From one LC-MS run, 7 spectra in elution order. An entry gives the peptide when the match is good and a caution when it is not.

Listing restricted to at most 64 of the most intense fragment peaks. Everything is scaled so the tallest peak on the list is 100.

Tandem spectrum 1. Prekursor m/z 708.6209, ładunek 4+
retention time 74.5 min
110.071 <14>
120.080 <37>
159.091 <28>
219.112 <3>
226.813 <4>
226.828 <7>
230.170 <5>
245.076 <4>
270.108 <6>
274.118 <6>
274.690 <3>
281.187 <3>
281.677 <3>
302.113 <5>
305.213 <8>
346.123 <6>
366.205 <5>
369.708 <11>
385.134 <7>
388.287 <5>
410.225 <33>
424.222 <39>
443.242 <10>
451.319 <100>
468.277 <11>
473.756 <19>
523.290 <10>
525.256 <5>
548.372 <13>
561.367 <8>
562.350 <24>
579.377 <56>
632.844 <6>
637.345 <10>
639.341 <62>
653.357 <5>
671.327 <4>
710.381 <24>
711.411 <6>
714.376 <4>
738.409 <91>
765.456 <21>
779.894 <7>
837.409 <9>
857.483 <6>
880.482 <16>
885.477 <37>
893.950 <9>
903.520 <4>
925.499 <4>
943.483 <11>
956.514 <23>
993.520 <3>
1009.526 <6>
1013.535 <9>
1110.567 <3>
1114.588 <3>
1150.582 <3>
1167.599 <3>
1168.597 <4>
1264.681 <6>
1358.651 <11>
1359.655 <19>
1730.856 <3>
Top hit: [TMTpro]-GQYGHVVIDMYPLEPGSNPK[TMTpro] and a sodium ion in place of a proton (+21.982 Da), position not fixed by the fragments
Assignment confidence: probable
Neutral mass: 2830.454 Da
Peaks accounted for:
110.071 <14> <H immonium>
120.080 <37> <n/a>
159.091 <28> <n/a>
219.112 <3> <n/a>
226.813 <4> <n/a>
226.828 <7> <n/a>
230.170 <5> <n/a>
245.076 <4> <n/a>
270.108 <6> <n/a>
274.118 <6> <n/a>
274.690 <3> <y_2^2>
281.187 <3> <n/a>
281.677 <3> <n/a>
302.113 <5> <n/a>
305.213 <8> <cleaved tag>
346.123 <6> <n/a>
366.205 <5> <n/a>
369.708 <11> <n/a>
385.134 <7> <n/a>
388.287 <5> <n/a>
410.225 <33> <n/a>
424.222 <39> <b_5^2>
443.242 <10> <n/a>
451.319 <100> <y_1>
468.277 <11> <n/a>
473.756 <19> <b_6^2>
523.290 <10> <b_7^2>
525.256 <5> <n/a>
548.372 <13> <y_2>
561.367 <8> <n/a>
562.350 <24> <n/a>
579.377 <56> <n/a>
632.844 <6> <y_9^2>
637.345 <10> <b_9^2>
639.341 <62> <n/a>
653.357 <5> <b_3>
671.327 <4> <n/a>
710.381 <24> <b_4>
711.411 <6> <n/a>
714.376 <4> <y_10^2>
738.409 <91> <n/a>
765.456 <21> <n/a>
779.894 <7> <y_11^2>
837.409 <9> <y_12^2>
857.483 <6> <n/a>
880.482 <16> <n/a>
885.477 <37> <n/a>
893.950 <9> <y_13^2>
903.520 <4> <y_6>
925.499 <4> <n/a>
943.483 <11> <y_14^2>
956.514 <23> <n/a>
993.520 <3> <n/a>
1009.526 <6> <n/a>
1013.535 <9> <n/a>
1110.567 <3> <n/a>
1114.588 <3> <n/a>
1150.582 <3> <n/a>
1167.599 <3> <n/a>
1168.597 <4> <n/a>
1264.681 <6> <y_9>
1358.651 <11> <n/a>
1359.655 <19> <n/a>
1730.856 <3> <n/a>

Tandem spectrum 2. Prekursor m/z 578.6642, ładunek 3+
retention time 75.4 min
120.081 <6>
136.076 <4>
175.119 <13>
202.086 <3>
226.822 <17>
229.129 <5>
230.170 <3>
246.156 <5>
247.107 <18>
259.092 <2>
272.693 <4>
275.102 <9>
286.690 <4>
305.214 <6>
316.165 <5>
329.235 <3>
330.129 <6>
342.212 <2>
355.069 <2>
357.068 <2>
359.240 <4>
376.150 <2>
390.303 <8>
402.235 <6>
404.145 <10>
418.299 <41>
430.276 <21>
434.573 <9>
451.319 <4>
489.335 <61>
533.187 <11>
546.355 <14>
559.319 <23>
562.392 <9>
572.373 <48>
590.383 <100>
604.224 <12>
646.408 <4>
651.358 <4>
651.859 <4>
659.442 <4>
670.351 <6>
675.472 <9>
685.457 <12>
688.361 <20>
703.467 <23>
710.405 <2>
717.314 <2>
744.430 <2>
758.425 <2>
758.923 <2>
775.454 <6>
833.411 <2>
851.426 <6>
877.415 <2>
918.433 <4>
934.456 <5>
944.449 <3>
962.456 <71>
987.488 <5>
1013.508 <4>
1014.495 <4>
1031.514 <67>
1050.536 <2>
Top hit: [TMTpro]-LATLPT[Dehydrated]YEEAIAR
Assignment confidence: probable
Formula: C73[13C]7H129N17[15N]2O23
Neutral mass: 1732.971 Da
Peaks accounted for:
120.081 <6> <n/a>
136.076 <4> <Y immonium>
175.119 <13> <y_1>
202.086 <3> <n/a>
226.822 <17> <n/a>
229.129 <5> <y_2-NH3>
230.170 <3> <n/a>
246.156 <5> <y_2>
247.107 <18> <int T[Dehydrated]Y>
259.092 <2> <int EE>
272.693 <4> <n/a>
275.102 <9> <n/a>
286.690 <4> <n/a>
305.214 <6> <cleaved tag>
316.165 <5> <n/a>
329.235 <3> <n/a>
330.129 <6> <int EEA>
342.212 <2> <y_3-NH3>
355.069 <2> <n/a>
357.068 <2> <n/a>
359.240 <4> <y_3>
376.150 <2> <int T[Dehydrated]YE>
390.303 <8> <a_1>
402.235 <6> <n/a>
404.145 <10> <n/a>
418.299 <41> <b_1>
430.276 <21> <y_4>
434.573 <9> <n/a>
451.319 <4> <n/a>
489.335 <61> <b_2>
533.187 <11> <n/a>
546.355 <14> <n/a>
559.319 <23> <y_5>
562.392 <9> <a_3>
572.373 <48> <b_3-H2O>
590.383 <100> <b_3>
604.224 <12> <n/a>
646.408 <4> <n/a>
651.358 <4> <n/a>
651.859 <4> <n/a>
659.442 <4> <n/a>
670.351 <6> <y_6-H2O>
675.472 <9> <a_4>
685.457 <12> <b_4-H2O>
688.361 <20> <y_6>
703.467 <23> <b_4>
710.405 <2> <n/a>
717.314 <2> <n/a>
744.430 <2> <n/a>
758.425 <2> <n/a>
758.923 <2> <n/a>
775.454 <6> <n/a>
833.411 <2> <y_7-H2O>
851.426 <6> <y_7>
877.415 <2> <n/a>
918.433 <4> <n/a>
934.456 <5> <y_8>
944.449 <3> <n/a>
962.456 <71> <n/a>
987.488 <5> <n/a>
1013.508 <4> <y_9-H2O>
1014.495 <4> <y_9-NH3>
1031.514 <67> <y_9>
1050.536 <2> <n/a>

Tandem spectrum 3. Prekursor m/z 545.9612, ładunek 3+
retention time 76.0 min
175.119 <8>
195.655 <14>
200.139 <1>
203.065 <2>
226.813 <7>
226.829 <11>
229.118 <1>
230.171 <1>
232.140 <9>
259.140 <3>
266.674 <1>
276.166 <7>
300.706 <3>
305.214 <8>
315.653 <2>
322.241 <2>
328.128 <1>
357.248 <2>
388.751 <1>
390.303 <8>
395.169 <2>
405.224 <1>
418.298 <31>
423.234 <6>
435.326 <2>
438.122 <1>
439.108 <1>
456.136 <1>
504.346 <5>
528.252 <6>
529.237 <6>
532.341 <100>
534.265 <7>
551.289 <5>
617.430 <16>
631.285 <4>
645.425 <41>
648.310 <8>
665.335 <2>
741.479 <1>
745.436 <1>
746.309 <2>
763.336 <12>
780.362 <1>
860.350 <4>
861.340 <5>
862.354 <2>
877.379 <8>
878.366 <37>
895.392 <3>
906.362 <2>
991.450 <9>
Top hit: unknown
Neutral mass: 1634.862 Da

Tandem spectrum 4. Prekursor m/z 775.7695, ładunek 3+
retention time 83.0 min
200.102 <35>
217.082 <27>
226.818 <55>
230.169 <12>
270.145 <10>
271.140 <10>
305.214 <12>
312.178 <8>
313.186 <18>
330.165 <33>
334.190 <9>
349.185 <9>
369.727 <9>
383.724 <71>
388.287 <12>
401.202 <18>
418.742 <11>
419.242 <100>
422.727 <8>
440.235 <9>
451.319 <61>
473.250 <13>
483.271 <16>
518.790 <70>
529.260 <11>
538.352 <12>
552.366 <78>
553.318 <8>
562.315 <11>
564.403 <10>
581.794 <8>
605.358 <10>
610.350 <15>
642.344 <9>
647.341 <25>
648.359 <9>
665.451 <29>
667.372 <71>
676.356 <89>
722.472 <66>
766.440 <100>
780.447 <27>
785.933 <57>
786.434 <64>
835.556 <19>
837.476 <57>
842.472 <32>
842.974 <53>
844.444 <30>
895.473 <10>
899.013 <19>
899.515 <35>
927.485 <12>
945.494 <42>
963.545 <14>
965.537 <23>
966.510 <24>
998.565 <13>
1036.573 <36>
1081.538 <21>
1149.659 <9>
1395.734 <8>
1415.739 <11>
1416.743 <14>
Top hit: TDIAQLLGK[TMTpro]DADNLLQHR
Assignment confidence: confident
Formula: C94[13C]7H170N28[15N]2O32
Neutral mass: 2324.287 Da
Peaks accounted for:
200.102 <35> <n/a>
217.082 <27> <b_2>
226.818 <55> <n/a>
230.169 <12> <n/a>
270.145 <10> <n/a>
271.140 <10> <n/a>
305.214 <12> <cleaved tag>
312.178 <8> <y_2>
313.186 <18> <n/a>
330.165 <33> <b_3>
334.190 <9> <n/a>
349.185 <9> <n/a>
369.727 <9> <n/a>
383.724 <71> <n/a>
388.287 <12> <n/a>
401.202 <18> <b_4>
418.742 <11> <n/a>
419.242 <100> <n/a>
422.727 <8> <n/a>
440.235 <9> <y_3>
451.319 <61> <n/a>
473.250 <13> <n/a>
483.271 <16> <n/a>
518.790 <70> <n/a>
529.260 <11> <b_5>
538.352 <12> <n/a>
552.366 <78> <n/a>
553.318 <8> <y_4>
562.315 <11> <n/a>
564.403 <10> <n/a>
581.794 <8> <n/a>
605.358 <10> <n/a>
610.350 <15> <n/a>
642.344 <9> <b_6>
647.341 <25> <n/a>
648.359 <9> <n/a>
665.451 <29> <n/a>
667.372 <71> <n/a>
676.356 <89> <n/a>
722.472 <66> <n/a>
766.440 <100> <n/a>
780.447 <27> <y_6>
785.933 <57> <y_11^2>
786.434 <64> <y_11^2 13C>
835.556 <19> <n/a>
837.476 <57> <n/a>
842.472 <32> <y_12^2>
842.974 <53> <y_12^2 13C>
844.444 <30> <n/a>
895.473 <10> <y_7>
899.013 <19> <y_13^2>
899.515 <35> <y_13^2 13C>
927.485 <12> <n/a>
945.494 <42> <n/a>
963.545 <14> <n/a>
965.537 <23> <n/a>
966.510 <24> <y_8>
998.565 <13> <y_15^2>
1036.573 <36> <n/a>
1081.538 <21> <y_9>
1149.659 <9> <n/a>
1395.734 <8> <n/a>
1415.739 <11> <n/a>
1416.743 <14> <n/a>

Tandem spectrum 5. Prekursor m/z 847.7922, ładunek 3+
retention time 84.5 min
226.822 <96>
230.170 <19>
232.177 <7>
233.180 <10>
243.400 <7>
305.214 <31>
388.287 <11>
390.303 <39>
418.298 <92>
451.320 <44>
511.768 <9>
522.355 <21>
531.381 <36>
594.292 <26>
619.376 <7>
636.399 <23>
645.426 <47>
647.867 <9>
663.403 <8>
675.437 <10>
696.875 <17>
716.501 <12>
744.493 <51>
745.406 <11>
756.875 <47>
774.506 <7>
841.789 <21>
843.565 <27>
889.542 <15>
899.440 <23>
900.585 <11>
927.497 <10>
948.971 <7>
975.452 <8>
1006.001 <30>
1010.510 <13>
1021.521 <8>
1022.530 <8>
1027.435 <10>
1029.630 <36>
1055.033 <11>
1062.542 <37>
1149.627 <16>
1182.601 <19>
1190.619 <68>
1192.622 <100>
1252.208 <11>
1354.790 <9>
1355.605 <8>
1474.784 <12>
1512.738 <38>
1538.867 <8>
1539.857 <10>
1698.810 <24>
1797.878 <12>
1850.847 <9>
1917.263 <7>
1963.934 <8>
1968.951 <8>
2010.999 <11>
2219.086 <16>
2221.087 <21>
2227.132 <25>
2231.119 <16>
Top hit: [TMTpro]-IINVVGEPIDEMGPVNAK[TMTpro] and a potassium ion in place of a proton (+37.956 Da), position not fixed by the fragments
Assignment confidence: probable
Neutral mass: 2540.355 Da
Peaks accounted for:
226.822 <96> <n/a>
230.170 <19> <n/a>
232.177 <7> <n/a>
233.180 <10> <n/a>
243.400 <7> <n/a>
305.214 <31> <cleaved tag>
388.287 <11> <n/a>
390.303 <39> <a_1>
418.298 <92> <b_1>
451.320 <44> <y_1>
511.768 <9> <n/a>
522.355 <21> <y_2>
531.381 <36> <b_2>
594.292 <26> <y_8^2>
619.376 <7> <y_3-NH3>
636.399 <23> <y_3>
645.426 <47> <b_3>
647.867 <9> <n/a>
663.403 <8> <n/a>
675.437 <10> <n/a>
696.875 <17> <n/a>
716.501 <12> <a_4>
744.493 <51> <b_4>
745.406 <11> <n/a>
756.875 <47> <y_11^2>
774.506 <7> <n/a>
841.789 <21> <precursor-H2O^3>
843.565 <27> <b_5>
889.542 <15> <y_6>
899.440 <23> <y_14^2>
900.585 <11> <b_6>
927.497 <10> <n/a>
948.971 <7> <y_15^2>
975.452 <8> <n/a>
1006.001 <30> <y_16^2>
1010.510 <13> <n/a>
1021.521 <8> <n/a>
1022.530 <8> <n/a>
1027.435 <10> <n/a>
1029.630 <36> <b_7>
1055.033 <11> <n/a>
1062.542 <37> <y_17^2>
1149.627 <16> <n/a>
1182.601 <19> <n/a>
1190.619 <68> <n/a>
1192.622 <100> <n/a>
1252.208 <11> <n/a>
1354.790 <9> <b_10>
1355.605 <8> <n/a>
1474.784 <12> <n/a>
1512.738 <38> <y_11>
1538.867 <8> <n/a>
1539.857 <10> <n/a>
1698.810 <24> <y_13>
1797.878 <12> <y_14>
1850.847 <9> <n/a>
1917.263 <7> <n/a>
1963.934 <8> <n/a>
1968.951 <8> <n/a>
2010.999 <11> <y_16>
2219.086 <16> <n/a>
2221.087 <21> <n/a>
2227.132 <25> <n/a>
2231.119 <16> <n/a>

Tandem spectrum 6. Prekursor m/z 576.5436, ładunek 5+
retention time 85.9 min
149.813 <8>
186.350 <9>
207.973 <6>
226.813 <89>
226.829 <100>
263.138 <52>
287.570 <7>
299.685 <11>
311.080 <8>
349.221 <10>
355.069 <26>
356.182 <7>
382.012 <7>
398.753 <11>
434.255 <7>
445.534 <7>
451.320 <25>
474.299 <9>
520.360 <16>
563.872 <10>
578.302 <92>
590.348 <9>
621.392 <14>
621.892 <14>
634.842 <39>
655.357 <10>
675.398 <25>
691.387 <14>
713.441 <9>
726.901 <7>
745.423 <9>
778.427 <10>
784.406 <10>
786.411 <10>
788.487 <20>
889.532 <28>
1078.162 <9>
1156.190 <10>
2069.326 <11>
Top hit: [TMTpro]-GVHVVEDDLLAALDSGK[TMTpro]VK[TMTpro] at M+1
Assignment confidence: confident
Formula: C110[13C]21H220N26[15N]6O38
Neutral mass: 2877.682 Da (M+1 peak)
Peaks accounted for:
149.813 <8> <n/a>
186.350 <9> <n/a>
207.973 <6> <n/a>
226.813 <89> <n/a>
226.829 <100> <n/a>
263.138 <52> <n/a>
287.570 <7> <n/a>
299.685 <11> <b_3^2>
311.080 <8> <n/a>
349.221 <10> <b_4^2>
355.069 <26> <n/a>
356.182 <7> <n/a>
382.012 <7> <n/a>
398.753 <11> <b_5^2>
434.255 <7> <n/a>
445.534 <7> <n/a>
451.320 <25> <y_1>
474.299 <9> <n/a>
520.360 <16> <y_4^2>
563.872 <10> <y_5^2>
578.302 <92> <b_8^2>
590.348 <9> <n/a>
621.392 <14> <y_6^2>
621.892 <14> <y_6^2 13C>
634.842 <39> <b_9^2>
655.357 <10> <n/a>
675.398 <25> <n/a>
691.387 <14> <b_10^2>
713.441 <9> <y_8^2>
726.901 <7> <b_11^2>
745.423 <9> <n/a>
778.427 <10> <n/a>
784.406 <10> <n/a>
786.411 <10> <n/a>
788.487 <20> <n/a>
889.532 <28> <n/a>
1078.162 <9> <n/a>
1156.190 <10> <n/a>
2069.326 <11> <n/a>

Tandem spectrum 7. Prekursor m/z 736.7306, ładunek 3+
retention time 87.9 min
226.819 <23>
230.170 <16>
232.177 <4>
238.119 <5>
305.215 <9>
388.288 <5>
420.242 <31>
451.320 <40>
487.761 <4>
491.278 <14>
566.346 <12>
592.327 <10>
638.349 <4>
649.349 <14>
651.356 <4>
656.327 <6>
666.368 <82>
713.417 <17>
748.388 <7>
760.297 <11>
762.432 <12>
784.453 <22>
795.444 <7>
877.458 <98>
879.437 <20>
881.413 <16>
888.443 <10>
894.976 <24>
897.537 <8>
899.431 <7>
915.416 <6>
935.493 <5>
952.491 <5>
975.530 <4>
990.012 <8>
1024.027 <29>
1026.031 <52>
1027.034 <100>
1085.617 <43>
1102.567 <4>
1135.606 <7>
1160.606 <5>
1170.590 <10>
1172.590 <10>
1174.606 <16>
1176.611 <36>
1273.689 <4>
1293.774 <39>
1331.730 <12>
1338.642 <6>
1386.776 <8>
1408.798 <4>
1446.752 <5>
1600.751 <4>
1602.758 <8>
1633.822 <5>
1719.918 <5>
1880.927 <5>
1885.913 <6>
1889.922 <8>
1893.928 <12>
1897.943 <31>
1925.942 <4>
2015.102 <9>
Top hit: unassigned
Neutral mass: 2207.170 Da

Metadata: The peptides result from digestion with trypsin. The spectra were recorded on Orbitrap Fusion Lumos.